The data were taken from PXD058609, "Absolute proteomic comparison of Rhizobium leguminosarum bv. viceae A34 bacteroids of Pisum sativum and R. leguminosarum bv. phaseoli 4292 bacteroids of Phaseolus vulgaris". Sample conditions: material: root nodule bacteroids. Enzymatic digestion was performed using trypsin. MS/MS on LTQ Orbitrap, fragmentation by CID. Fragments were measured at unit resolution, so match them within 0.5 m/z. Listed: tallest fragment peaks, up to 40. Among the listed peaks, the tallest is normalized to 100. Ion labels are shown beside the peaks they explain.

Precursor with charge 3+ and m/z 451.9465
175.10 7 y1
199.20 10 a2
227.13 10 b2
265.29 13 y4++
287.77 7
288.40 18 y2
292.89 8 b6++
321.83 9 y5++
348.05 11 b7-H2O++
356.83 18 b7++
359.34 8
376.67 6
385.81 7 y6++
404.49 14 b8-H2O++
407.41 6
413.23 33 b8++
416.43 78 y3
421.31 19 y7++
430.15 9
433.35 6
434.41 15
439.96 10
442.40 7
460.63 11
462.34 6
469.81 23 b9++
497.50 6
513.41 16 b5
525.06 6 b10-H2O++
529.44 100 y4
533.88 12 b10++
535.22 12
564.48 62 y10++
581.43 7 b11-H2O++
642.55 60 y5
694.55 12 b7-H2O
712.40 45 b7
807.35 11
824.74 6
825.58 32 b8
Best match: LLSAQAQLLQIR
Confidence: 0.99
Modified residues: none; Formula: C60H108N18O17; Mass error: +2.7 ppm; Explained intensity: 83%; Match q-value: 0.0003; Protein: Uncharacterized protein (GGE66_006771, A0A7W9ZZL8)